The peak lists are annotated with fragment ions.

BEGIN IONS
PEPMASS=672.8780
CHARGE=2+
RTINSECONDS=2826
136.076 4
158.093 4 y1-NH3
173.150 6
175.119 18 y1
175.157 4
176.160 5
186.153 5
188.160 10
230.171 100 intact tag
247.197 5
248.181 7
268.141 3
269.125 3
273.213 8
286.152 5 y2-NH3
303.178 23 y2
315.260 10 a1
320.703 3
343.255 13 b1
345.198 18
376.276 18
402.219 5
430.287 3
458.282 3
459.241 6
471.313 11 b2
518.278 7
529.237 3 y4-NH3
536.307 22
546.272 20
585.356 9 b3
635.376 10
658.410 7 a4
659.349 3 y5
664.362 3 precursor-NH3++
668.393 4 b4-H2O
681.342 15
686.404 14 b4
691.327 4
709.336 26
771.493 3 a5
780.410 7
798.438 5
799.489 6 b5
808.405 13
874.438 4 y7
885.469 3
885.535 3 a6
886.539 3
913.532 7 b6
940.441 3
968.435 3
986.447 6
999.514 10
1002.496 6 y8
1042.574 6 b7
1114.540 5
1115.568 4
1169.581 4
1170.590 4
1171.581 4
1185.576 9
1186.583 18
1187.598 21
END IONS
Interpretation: (+229.16)-LQNTLNEQR
Assignment confidence: 99%
Other contenders: n/a
Mods: a TMT 6/10/11-plex tag on the N-terminus; Theoretical neutral mass: 1343.7360 Da; Mass error: +4.0 ppm; Explained intensity: 43%; Order taken from the database: none
Likely also present: (+229.16)-DGGSYVC(+57.02)K(+229.16) [z=2] - y1 376.28, b2 402.22, b3 459.24, y2 536.31, b4 546.27, y3 635.38, b5 709.34, y4 798.44, b6 808.41, y5 885.47, b7 968.44, y7 999.51

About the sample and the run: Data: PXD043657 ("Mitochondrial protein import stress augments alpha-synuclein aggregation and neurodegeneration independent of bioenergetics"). Derived from Mus musculus. The sample: material: spinal cord, Triton X-100 insoluble fraction; extract: 0.5% Triton X-100 insoluble fraction. The digestion used trypsin. Recorded on Orbitrap Fusion Lumos.